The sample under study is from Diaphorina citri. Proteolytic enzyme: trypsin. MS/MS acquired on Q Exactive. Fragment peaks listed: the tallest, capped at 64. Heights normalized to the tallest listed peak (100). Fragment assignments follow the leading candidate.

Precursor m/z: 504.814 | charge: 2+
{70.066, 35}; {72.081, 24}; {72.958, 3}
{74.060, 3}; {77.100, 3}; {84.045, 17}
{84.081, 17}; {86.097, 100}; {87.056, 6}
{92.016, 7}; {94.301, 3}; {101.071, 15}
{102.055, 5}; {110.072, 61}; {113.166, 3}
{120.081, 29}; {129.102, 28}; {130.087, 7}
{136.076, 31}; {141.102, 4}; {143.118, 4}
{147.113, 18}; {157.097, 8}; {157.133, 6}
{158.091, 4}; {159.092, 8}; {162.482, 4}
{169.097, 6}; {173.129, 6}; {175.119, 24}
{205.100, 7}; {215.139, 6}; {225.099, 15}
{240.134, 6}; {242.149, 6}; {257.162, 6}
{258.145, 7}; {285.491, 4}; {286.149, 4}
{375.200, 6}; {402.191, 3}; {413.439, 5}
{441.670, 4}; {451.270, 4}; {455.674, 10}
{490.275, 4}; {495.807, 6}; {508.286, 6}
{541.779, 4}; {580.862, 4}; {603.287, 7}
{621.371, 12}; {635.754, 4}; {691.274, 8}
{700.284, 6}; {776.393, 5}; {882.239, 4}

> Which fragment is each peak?
147.11 (y1), 225.10 (b2), 451.27 (b4), 508.29 (b5), 621.37 (b6), 129.10 (y1-H2O), 130.09 (y1-NH3), 257.16 (y2-H2O), 258.15 (y2-NH3), 490.28 (b5-H2O), 495.81 (precursor-H2O^2), 84.05 (immonium Q-NH3), 84.08 (immonium K-NH3), 86.10 (immonium L/I), 101.07 (immonium Q), 110.07 (immonium H)

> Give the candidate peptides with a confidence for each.
1. HSLIGILQK | secure, 98%

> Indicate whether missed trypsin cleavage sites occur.
Zero.

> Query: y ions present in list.
y1.

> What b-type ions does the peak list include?
b2, b4, b5 and b6.

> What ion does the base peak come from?
That's immonium L/I at m/z 86.097, in other words the immonium ion of leucine or isoleucine.